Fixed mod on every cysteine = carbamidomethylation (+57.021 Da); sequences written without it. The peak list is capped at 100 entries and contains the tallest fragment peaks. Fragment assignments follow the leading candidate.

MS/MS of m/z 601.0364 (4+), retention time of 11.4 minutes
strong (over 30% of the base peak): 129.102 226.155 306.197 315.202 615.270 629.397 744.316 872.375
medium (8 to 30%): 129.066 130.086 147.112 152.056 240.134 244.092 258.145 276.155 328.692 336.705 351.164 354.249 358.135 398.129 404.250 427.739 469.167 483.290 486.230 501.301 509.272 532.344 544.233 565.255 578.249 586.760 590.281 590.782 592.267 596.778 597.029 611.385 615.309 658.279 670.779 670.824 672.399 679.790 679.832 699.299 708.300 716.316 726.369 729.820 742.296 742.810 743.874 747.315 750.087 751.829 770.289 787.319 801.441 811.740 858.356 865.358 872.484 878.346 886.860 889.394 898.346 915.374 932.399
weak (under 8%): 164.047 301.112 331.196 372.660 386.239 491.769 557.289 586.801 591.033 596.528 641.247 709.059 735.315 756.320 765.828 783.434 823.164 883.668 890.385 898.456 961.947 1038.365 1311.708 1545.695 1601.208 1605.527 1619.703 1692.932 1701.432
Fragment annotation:
y1 +K: 147.112
y2 +E: 276.155
y3 +K: 404.250
y4 +K: 532.344
y5 +P: 629.397
y5++: 315.202
y7 +GD: 801.441
y8 +A: 872.484
y12++: 586.801
y13++ +G: 615.309
y14++ +E: 679.832
y15++ +K: 743.874
b5: 658.279
b6 +E: 787.319
b7 +Q: 915.374
b9++ +KE: 586.760
b10++ +G: 615.270
b13++ +GDG: 729.820
b17++: 886.860
y1-H2O: 129.102
y1-NH3: 130.086
y2-H2O: 258.145
y3-H2O: 386.239
y5-H2O: 611.385
y5-H2O++: 306.197
y7-H2O: 783.434
y8-H2O++: 427.739
y10-H2O++: 491.769
y14-H2O++: 670.824
b5-NH3: 641.247
b6-NH3: 770.289
b7-NH3: 898.346
b9-NH3++: 578.249
b14-H2O++: 756.320
b17-NH3++: 878.346
prec-H2O++++: 596.528
prec-NH3++++: 596.778
internal-GA: 129.066
internal-PK: 226.155
internal-EGG: 244.092
internal-GDGA: 301.112
internal-PKK: 354.249
internal-PKKE: 483.290
internal-REEE: 544.233
prec-NH3++++ iso1: 597.029
Best match: [Carbamyl]-AREEEEQKEGGDGAAGDPKKEK
Confidence: near certain, 98%
Mods: carbamylation on the N-terminus; Calculated monoisotopic mass: 2400.1153 Da; Source protein: 28 kDa heat- and acid-stable phosphoprotein (PDAP1, Q13442)

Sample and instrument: Sample source (organism): Homo sapiens. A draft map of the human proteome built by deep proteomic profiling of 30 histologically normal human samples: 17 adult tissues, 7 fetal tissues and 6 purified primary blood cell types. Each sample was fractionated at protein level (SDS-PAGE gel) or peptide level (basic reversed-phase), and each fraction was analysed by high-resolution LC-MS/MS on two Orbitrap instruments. Recorded for this sample: clinical group: histologically normal; time: fetal; material: testis; extract: basic reversed-phase peptide fractionation; method: basic reversed-phase fractionation, LTQ Orbitrap Elite; fraction: 19. The peptides result from digestion with trypsin. Fragment ions were generated by HCD.